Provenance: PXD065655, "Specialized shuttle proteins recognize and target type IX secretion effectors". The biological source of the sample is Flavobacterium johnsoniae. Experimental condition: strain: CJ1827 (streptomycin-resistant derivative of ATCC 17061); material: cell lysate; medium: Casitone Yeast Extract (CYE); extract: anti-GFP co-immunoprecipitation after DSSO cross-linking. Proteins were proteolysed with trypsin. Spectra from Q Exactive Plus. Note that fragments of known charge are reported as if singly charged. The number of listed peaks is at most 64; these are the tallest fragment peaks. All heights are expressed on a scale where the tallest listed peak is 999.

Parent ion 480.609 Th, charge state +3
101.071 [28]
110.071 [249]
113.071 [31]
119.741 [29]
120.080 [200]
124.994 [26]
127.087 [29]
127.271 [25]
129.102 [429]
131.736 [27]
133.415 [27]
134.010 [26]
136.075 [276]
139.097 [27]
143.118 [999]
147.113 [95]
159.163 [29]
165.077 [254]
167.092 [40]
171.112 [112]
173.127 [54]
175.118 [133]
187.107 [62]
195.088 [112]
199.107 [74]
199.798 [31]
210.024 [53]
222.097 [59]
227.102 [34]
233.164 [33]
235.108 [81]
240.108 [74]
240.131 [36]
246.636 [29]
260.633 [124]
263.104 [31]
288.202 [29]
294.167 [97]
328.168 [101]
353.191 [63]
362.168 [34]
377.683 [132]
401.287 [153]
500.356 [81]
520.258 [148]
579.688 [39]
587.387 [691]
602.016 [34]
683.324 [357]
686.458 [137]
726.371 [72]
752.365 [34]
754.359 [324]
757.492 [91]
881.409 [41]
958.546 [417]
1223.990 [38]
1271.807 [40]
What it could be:
* RHPEYAVSVLLR: firm, 99%
PTMs: none; Formula: C65H106N20O17; Matched intensity: 63%; Bonds covered: 9 of 11; Protein: Albumin (ALB, P02769); Neutral mass: 1438.805 Da
Explained peaks:
175.118	y1
288.202	y2
401.287	y3
500.356	y4
587.387	y5
686.458	y6
757.492	y7
294.167	b2
520.258	b4
260.633	b4²⁺
683.324	b5
754.359	b6
377.683	b6²⁺
187.107	b3-H2O²⁺
726.371	a6
143.118	int AV-CO
171.112	int AV
199.107	int PE-CO
227.102	int PE
235.108	int YA
110.071	immonium H
136.075	immonium Y